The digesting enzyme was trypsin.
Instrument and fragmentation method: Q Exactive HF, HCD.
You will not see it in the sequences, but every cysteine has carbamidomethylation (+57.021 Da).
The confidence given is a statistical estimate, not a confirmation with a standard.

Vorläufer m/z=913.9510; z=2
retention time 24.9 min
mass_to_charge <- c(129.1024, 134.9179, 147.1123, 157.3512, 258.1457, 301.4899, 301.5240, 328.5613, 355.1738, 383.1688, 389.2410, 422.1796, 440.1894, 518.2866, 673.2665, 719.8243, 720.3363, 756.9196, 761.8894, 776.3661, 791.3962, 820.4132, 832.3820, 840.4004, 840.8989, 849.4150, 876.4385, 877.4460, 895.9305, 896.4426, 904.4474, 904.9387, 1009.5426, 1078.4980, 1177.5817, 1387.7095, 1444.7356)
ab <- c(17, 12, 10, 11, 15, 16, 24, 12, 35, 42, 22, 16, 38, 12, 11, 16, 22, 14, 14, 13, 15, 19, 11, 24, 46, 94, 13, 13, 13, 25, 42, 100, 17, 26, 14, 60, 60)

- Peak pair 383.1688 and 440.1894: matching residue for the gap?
  Taking the difference yields 57.0206, in agreement with glycine (G), residue mass 57.0215.

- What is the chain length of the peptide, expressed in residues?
  Length: 17 residues.

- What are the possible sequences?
  STGHGPLVSDRSDELEK [0.99]

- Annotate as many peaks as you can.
  129.1024 y1-18, 147.1123 y1, 258.1457 y2-18, 355.1738 a4, 383.1688 b4, 389.2410 y3, 422.1796 b5-18, 440.1894 b5, 518.2866 y4, 719.8243 b14(2+), 720.3363 y6, 776.3661 b15(2+), 791.3962 y14(2+), 832.3820 b16-17(2+), 840.8989 b16(2+), 876.4385 y7, 877.4460 y7 M+1, 904.9387 precursor-18(2+), 1078.4980 y9, 1177.5817 y10, 1387.7095 y12, 1444.7356 y13

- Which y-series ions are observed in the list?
  y1, y3, y4, y6, y7, y9, y10, y12, y13 and y14.

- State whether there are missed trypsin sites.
  The missed-cleavage count is 1, with no cut after R11.

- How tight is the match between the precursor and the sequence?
  Error in ppm: +3.7 (calculated m/z 913.9476).